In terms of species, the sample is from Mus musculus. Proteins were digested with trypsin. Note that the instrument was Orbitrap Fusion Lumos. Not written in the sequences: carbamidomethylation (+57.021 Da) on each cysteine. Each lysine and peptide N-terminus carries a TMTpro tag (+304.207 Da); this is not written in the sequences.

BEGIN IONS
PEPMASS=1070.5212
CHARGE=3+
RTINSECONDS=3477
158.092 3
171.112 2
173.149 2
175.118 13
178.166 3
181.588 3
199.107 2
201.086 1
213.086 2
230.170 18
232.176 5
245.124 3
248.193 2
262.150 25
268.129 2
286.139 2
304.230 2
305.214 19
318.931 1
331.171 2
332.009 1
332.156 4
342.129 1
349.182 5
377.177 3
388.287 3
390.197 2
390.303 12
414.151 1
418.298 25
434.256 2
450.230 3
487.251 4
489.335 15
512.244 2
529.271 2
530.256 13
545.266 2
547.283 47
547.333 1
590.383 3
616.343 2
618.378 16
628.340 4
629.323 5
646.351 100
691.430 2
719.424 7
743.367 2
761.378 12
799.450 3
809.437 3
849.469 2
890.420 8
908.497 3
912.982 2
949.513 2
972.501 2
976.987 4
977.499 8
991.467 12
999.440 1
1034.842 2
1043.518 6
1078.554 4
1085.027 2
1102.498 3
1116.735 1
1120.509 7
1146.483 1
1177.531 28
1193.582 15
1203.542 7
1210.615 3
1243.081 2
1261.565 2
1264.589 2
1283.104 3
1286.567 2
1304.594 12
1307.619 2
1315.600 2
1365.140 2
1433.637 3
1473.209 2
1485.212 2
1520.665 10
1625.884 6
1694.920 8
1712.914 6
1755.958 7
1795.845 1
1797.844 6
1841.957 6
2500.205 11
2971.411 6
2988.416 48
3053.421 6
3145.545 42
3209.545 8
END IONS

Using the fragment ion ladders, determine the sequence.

In neutral form, the 3+ precursor at m/z 1070.5212 has a mass of 3208.542 Da.

From the C-terminus, the y series, with water plus one proton (19.018) as its origin:
y1 175.118: +156.100 = R
y2 262.150: +87.032 = S
y3 349.182: +87.032 = S
y4 450.230: +101.048 = T
y5 547.283: +97.053 = P
y6 646.351: +99.068 = V
y7 761.378: +115.027 = D
y8 890.420: +129.042 = E
y9 991.467: +101.047 = T
y10 1120.509: +129.042 = E
Gap between the last y ion and the whole peptide (MH+): 2089.04 = unidentified residues

b series from the N-terminal end, starting value H+ (1.007):
b1 418.298: +417.291 = L/I with the terminal +304.21
b2 489.335: +71.037 = A
b3 618.378: +129.043 = E
b4 719.424: +101.046 = T
b? 1078.554: +359.130 = unidentified residues
b? 1193.582: +115.028 = D
b? 1625.884: +432.302 = K(+304.21)
b? 1712.914: +87.030 = S
b? 1841.957: +129.043 = E

Given the precursor mass, the b ion at 1841.957 and the y ion at 1120.509 break bonds that are 248.09 apart: a gap that could be M(+15.99) + T

That gives LAET[359.130]DKSE[248.09]ETEDVPTSSR; these steps do not settle the rest. Mass does not tell L from I, so L stands for either.

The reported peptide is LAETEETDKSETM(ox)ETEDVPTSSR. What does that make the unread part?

EET accounts for the 359.130 gap (calc. 359.133).
TM(ox) accounts for the 248.09 gap (calc. 248.083).
Total: 3208.543 Da calculated, 3208.542 Da from the precursor.

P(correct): 0.99
Fragment matches: 158.092 is y1-NH3, 171.112 is internal-PT-CO, 175.118 is y1, 199.107 is internal-PT, 201.086 is internal-AE, 245.124 is y2-NH3, 262.150 is y2, 268.129 is internal-PTS-H2O, 286.139 is internal-PTS, 305.214 is whole tag, 331.171 is y3-H2O, 332.156 is y3-NH3, 349.182 is y3, 390.303 is a1, 418.298 is b1, 450.230 is y4, 489.335 is b2, 529.271 is y5-H2O, 530.256 is y5-NH3, 547.283 is y5, 590.383 is a3, 618.378 is b3, 628.340 is y6-H2O, 629.323 is y6-NH3, 646.351 is y6, 691.430 is a4, 719.424 is b4, 743.367 is y7-H2O, 761.378 is y7, 890.420 is y8, 991.467 is y9, 1078.554 is b7, 1102.498 is y10-H2O, 1120.509 is y10, 1193.582 is b8, 1203.542 is y11-CH4SO, 1304.594 is y12-CH4SO, 1433.637 is y13-CH4SO, 1520.665 is y14-CH4SO, 1625.884 is b9, 1694.920 is b10-H2O, 1712.914 is b10, 1841.957 is b11, 2500.205 is b17-CH4SO, 3209.545 is precursor